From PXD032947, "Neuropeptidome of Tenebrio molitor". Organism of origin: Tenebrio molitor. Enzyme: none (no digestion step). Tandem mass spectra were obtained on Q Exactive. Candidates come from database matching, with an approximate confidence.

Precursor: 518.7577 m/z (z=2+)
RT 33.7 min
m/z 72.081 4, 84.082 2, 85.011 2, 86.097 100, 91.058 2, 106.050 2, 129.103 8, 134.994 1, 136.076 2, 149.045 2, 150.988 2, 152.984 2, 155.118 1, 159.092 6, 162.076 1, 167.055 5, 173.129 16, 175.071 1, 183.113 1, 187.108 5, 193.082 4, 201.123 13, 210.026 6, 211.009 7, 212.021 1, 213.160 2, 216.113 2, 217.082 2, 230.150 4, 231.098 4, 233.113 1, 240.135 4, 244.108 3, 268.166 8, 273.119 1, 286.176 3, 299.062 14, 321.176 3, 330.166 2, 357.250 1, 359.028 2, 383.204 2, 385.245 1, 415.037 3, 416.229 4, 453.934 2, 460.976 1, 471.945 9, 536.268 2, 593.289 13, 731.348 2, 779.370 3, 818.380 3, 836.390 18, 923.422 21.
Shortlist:
* ISGWGNTKSS (99%)
Chemical formula: C44H69N13O16 | Matched intensity: 66% | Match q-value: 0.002 | Order not shown by the fragments: N6-T7
What each peak is: immonium K-NH3 = 84.082; immonium L/I = 86.097; y1 = 106.050; immonium W = 159.092; a2 = 173.129; y2-H2O = 175.071; b2-H2O = 183.113; y2 = 193.082; b2 = 201.123; int. GW-CO = 216.113; a3 = 230.150; b3-H2O = 240.135; int. GW = 244.108; int. GNT = 273.119; y3 = 321.176; y5 = 536.268; y6 = 593.289; y7 = 779.370; y8-H2O = 818.380; y8 = 836.390; y9 = 923.422